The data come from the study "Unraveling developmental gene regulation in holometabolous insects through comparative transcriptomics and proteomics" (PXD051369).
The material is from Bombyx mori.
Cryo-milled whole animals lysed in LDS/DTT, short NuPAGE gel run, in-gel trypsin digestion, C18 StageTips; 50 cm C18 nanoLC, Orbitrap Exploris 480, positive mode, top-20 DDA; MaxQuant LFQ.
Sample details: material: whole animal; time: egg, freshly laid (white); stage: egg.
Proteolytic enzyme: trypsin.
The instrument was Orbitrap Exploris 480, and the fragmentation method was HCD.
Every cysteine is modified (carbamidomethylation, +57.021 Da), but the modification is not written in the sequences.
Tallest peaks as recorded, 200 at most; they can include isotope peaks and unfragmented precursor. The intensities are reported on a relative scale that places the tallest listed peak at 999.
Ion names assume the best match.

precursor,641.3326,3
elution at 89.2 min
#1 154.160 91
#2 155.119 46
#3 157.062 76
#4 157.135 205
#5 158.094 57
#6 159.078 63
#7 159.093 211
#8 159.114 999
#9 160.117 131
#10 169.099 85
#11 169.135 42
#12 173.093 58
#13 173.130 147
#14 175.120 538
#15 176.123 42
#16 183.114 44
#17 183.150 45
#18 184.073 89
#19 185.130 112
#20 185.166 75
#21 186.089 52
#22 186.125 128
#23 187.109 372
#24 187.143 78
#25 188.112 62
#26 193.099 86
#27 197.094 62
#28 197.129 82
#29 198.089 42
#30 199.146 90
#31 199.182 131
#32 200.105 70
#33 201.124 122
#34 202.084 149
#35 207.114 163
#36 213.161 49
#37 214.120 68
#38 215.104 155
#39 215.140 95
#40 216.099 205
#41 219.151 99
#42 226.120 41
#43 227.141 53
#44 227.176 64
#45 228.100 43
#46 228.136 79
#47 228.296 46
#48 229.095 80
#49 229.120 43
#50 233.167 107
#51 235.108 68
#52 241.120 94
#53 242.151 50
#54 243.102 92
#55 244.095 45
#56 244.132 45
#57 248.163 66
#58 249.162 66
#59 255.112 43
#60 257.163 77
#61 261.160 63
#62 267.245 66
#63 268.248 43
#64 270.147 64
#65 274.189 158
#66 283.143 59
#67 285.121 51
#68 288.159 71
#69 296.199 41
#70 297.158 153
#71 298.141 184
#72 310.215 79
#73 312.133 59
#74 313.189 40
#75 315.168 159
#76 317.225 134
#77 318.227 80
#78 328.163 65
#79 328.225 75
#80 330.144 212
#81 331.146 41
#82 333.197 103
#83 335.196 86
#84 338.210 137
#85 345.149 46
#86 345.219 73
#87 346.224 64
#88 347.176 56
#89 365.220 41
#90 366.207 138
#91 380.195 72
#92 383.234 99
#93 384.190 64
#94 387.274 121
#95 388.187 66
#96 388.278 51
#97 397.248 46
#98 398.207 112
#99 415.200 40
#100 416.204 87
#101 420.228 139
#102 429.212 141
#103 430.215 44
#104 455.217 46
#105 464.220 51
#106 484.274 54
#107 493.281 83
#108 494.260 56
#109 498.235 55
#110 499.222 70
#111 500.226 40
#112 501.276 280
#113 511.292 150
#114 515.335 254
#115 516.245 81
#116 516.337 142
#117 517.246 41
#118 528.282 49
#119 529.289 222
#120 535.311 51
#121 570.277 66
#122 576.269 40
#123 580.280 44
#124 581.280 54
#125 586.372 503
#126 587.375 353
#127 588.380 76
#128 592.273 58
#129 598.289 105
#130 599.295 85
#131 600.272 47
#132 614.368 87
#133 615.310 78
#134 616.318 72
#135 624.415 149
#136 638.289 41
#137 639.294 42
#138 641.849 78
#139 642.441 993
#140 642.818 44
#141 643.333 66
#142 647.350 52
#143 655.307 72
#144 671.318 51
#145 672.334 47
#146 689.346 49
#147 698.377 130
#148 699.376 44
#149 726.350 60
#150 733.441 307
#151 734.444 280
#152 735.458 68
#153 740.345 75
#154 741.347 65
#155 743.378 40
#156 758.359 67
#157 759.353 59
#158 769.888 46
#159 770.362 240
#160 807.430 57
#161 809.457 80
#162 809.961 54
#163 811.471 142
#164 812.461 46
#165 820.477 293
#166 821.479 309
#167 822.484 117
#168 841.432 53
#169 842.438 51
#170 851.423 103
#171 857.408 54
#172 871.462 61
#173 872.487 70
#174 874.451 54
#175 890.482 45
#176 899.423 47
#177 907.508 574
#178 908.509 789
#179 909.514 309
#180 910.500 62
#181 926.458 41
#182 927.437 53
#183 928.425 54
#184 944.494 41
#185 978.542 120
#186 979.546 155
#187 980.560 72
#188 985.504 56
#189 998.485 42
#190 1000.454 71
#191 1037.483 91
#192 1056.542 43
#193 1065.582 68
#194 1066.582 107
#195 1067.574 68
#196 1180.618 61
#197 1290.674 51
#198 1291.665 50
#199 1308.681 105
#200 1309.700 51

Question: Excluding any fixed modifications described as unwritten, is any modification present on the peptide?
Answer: Nope.

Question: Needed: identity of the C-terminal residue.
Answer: Residue: arginine (R).

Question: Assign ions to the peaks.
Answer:
| m/z | ion |
|---|---|
| 175.120 | y1 +R |
| 274.189 | y2 +V |
| 387.274 | y3 +L |
| 515.335 | y4 +Q |
| 586.372 | y5 +A |
| 733.441 | y6 +F |
| 820.477 | y7 +S |
| 907.508 | y8 +S |
| 978.542 | y9 +A |
| 1065.582 | y10 +S |
| 187.109 | b2 +SV |
| 288.159 | b3 +T |
| 516.245 | b5 +NN |
| 615.310 | b6 +V |
| 672.334 | b7 +G |
| 743.378 | b8 +A |
| 158.094 | y1-NH3 |
| 257.163 | y2-NH3 |
| 890.482 | y8-NH3 |
| 169.099 | b2-H2O |
| 270.147 | b3-H2O |
| 384.190 | b4-H2O |
| 498.235 | b5-H2O |
| 499.222 | b5-NH3 |
| 598.289 | b6-NH3 |
| 655.307 | b7-NH3 |
| 726.350 | b8-NH3 |
| 159.114 | a2 |
| 228.136 | int(VGA) |
| 297.158 | int(VTN-H2O) |
| 312.133 | int(TNN-H2O) |
| 313.189 | int(AQL) |
| 315.168 | int(VTN) |
| 328.163 | int(NNV) |
| 330.144 | int(TNN) |
| 347.176 | int(FAQ) |
| 429.212 | int(VTNN) |
| 160.117 | a2 isotope |
| 176.123 | y1 isotope |
| 188.112 | b2 isotope |
| 331.146 | int(TNN) isotope |
| 388.278 | y3 isotope |
| 430.215 | int(VTNN) isotope |
| 500.226 | b5-NH3 isotope |
| 516.337 | y4 isotope |
| 517.246 | b5 isotope |
| 587.375 | y5 isotope |
| 588.380 | y5 2nd isotope |
| 599.295 | b6-NH3 isotope |
| 734.444 | y6 isotope |
| 821.479 | y7 isotope |
| 822.484 | y7 2nd isotope |

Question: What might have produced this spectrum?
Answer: SVTNNVGANSASSFAQLVR
Match confidence: very strong, 99%

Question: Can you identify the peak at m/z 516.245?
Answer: For m/z 516.245, the assignment is b5: the first 5 residues (SVTNN), charge 1+.

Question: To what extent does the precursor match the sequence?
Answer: m/z (calc) = 641.3291; error = +5.5 ppm.

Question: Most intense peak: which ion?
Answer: m/z 159.114 represents a2, namely the first 2 residues (SV), charge 1+, minus CO.